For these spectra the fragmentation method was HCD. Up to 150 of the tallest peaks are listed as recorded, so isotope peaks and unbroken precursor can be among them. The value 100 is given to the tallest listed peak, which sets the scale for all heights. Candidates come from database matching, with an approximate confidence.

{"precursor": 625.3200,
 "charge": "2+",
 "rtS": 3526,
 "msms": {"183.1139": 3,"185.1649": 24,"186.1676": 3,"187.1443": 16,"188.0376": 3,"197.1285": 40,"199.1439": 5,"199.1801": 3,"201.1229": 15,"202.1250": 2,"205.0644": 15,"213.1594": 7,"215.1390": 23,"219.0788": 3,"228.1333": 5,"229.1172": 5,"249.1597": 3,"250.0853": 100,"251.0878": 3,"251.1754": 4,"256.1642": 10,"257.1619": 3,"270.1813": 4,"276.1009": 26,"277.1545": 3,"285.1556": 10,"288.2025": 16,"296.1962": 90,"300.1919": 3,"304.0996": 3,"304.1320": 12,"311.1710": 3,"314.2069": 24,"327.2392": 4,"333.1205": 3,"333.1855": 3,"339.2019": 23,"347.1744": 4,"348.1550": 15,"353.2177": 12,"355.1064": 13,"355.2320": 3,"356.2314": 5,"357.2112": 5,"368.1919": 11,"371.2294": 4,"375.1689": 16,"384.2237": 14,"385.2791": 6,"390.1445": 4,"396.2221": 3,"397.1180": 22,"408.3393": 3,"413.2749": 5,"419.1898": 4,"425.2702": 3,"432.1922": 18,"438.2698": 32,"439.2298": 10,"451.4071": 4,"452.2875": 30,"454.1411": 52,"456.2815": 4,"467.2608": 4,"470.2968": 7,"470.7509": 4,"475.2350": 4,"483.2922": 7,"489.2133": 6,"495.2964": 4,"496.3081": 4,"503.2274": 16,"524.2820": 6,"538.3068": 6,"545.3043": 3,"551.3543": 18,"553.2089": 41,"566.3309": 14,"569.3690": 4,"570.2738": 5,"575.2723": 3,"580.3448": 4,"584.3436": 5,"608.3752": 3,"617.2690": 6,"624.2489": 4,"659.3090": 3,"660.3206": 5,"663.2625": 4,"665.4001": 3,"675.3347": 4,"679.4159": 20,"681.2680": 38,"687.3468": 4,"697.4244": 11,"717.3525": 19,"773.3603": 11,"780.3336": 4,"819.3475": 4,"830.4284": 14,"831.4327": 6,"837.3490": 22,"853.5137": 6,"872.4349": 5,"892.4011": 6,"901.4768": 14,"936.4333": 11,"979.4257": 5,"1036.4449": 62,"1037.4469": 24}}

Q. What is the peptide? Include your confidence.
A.
* ITVVGVGAVGM(ox)AC(cam) (secure, 99%)

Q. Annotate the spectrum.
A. 250.0853 -> y2 | 397.1180 -> y3 | 454.1411 -> y4 | 553.2089 -> y5 | 681.2680 -> y7 | 780.3336 -> y8 | 936.4333 -> y10 | 215.1390 -> b2 | 314.2069 -> b3 | 413.2749 -> b4 | 470.2968 -> b5 | 569.3690 -> b6 | 697.4244 -> b8 | 853.5137 -> b10 | 333.1205 -> y3-CH4SO | 390.1445 -> y4-CH4SO | 489.2133 -> y5-CH4SO | 617.2690 -> y7-CH4SO | 773.3603 -> y9-CH4SO | 197.1285 -> b2-H2O | 296.1962 -> b3-H2O | 452.2875 -> b5-H2O | 551.3543 -> b6-H2O | 608.3752 -> b7-H2O | 679.4159 -> b8-H2O | 187.1443 -> a2 | 385.2791 -> a4 | 183.1139 -> int. TV-H2O | 199.1439 -> int. VV | 201.1229 -> int. TV | 205.0644 -> int. GM(ox) | 219.0788 -> int. M(ox)A | 228.1333 -> int. VGA | 256.1642 -> int. VVG | 276.1009 -> int. GM(ox)A | 285.1556 -> int. GVGA | 300.1919 -> int. TVV | 304.1320 -> int. VGM(ox) | 355.2320 -> int. VVGV | 357.2112 -> int. TVVG | 375.1689 -> int. AVGM(ox) | 202.1250 -> int. TV+i | 251.0878 -> y2+i

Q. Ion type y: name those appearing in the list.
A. y2, y3, y4, y5, y7, y8 and y10.